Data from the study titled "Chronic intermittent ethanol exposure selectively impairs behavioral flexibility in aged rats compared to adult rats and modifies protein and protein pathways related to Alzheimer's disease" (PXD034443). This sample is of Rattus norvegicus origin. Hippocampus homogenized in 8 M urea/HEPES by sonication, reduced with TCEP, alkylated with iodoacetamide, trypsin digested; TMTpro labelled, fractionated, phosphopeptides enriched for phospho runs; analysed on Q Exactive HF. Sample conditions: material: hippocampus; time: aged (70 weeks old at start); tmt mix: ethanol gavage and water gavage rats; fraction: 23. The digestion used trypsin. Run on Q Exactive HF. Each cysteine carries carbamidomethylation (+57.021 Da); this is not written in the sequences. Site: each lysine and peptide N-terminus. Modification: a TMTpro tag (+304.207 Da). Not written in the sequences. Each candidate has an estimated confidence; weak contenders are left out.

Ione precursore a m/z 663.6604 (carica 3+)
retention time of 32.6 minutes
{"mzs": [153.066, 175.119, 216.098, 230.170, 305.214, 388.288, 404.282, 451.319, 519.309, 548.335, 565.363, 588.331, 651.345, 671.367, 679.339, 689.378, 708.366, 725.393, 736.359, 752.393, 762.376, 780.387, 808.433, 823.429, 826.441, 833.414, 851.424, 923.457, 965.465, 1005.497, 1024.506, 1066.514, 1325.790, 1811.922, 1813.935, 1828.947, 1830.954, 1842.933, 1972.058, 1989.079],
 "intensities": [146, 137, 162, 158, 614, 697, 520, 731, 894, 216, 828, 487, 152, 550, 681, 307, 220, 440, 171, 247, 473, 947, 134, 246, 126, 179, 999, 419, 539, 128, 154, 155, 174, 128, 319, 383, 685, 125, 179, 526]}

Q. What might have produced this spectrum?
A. VDCTANTN(-17.03)TCNK
Probability: 90%

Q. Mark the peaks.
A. 451.319 -> y1 | 565.363 -> y2 | 725.393 -> y3 | 826.441 -> y4 | 923.457 -> y5 | 1024.506 -> y6 | 404.282 -> b1 | 519.309 -> b2 | 679.339 -> b3 | 780.387 -> b4 | 851.424 -> b5 | 965.465 -> b6 | 1066.514 -> b7 | 548.335 -> y2-NH3 | 708.366 -> y3-NH3 | 808.433 -> y4-H2O | 762.376 -> b4-H2O | 833.414 -> b5-H2O | 651.345 -> a3 | 752.393 -> a4 | 823.429 -> a5 | 216.098 -> int NT | 305.214 -> whole tag

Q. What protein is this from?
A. Protein disulfide-isomerase A3 (Pdia3, P11598), residues 83 to 94.

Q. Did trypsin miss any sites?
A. No site was missed.

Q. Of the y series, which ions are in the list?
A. y1, y2, y3, y4, y5 and y6.

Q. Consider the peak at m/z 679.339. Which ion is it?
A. m/z 679.339 is b3: the first 3 residues (VDC), charge 1+.